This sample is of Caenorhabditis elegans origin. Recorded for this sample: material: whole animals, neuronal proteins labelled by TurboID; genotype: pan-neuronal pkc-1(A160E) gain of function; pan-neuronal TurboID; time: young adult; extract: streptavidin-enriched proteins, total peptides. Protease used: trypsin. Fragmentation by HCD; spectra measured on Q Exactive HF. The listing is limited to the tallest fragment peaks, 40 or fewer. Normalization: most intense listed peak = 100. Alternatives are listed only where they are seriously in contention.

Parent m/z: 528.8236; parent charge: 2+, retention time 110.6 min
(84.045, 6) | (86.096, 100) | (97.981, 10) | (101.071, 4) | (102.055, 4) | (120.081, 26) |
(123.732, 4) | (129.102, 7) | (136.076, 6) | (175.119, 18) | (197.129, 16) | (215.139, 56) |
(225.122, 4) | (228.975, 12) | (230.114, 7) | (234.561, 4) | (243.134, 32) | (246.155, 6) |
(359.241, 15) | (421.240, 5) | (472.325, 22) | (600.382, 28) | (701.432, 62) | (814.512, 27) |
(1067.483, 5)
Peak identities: [(175.119, "y(1)"), (246.155, "y(2)"), (359.241, "y(3)"), (472.325, "y(4)"), (600.382, "y(5)"), (701.432, "y(6)"), (814.512, "y(7)"), (243.134, "b(2)"), (225.122, "b(2)-H2O"), (102.055, "a(1)"), (215.139, "a(2)"), (230.114, "internal TQ"), (84.045, "immonium E-H2O"), (86.096, "immonium L/I"), (101.071, "immonium Q")]
Top hit: ELITQILAR
Est. probability: 0.99
Other possibilities: none
Molecular formula: C47H85N13O14
Cleavages seen: 7 of 8
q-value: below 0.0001
Protein match: AP complex subunit sigma (aps-1, O16369)
Position in protein: 34-42
Species: Caenorhabditis elegans
Order taken from the database: E1-L2